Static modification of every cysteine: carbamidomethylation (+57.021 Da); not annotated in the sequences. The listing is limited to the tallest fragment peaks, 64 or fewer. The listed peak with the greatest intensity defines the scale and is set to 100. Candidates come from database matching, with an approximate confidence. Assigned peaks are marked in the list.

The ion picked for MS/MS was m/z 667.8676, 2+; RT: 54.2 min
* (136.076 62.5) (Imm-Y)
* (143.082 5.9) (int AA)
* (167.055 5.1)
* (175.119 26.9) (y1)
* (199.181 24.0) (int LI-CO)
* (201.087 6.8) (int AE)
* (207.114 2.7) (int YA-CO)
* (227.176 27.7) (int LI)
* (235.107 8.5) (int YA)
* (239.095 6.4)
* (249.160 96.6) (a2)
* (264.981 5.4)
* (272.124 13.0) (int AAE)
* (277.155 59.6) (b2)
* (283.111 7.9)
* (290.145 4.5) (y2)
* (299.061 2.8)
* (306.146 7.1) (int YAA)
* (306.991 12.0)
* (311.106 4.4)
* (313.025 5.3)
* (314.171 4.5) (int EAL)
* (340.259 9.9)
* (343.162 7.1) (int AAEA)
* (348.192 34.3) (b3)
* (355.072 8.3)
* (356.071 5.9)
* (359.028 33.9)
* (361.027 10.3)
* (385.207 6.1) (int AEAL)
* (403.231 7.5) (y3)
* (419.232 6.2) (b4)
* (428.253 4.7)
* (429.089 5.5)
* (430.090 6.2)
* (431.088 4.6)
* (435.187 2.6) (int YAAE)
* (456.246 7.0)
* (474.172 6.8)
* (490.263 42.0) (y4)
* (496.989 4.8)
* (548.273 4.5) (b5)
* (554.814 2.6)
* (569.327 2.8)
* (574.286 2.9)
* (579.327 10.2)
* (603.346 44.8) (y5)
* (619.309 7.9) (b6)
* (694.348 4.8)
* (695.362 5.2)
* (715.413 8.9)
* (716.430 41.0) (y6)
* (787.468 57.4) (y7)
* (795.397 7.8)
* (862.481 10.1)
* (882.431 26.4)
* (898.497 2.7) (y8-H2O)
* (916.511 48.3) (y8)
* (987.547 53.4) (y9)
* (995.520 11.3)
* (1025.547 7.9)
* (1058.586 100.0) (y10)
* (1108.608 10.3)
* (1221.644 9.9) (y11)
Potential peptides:
  LYAAEALISLDR | very high, 99%
PTMs: none | Calculated monoisotopic mass: 1333.7242 Da | Error: -2.6 ppm | Share of listed intensity explained: 75% | Cleavages seen: 11 of 11 | From protein: CCR4-NOT transcription complex subunit 10 (CNOT10, Q9H9A5) | Residues: 575-586 | Species: Homo sapiens | Measured neutral mass: 1333.721 Da | Order taken from the database: none

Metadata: The material is from Homo sapiens. Fragmentation = HCD.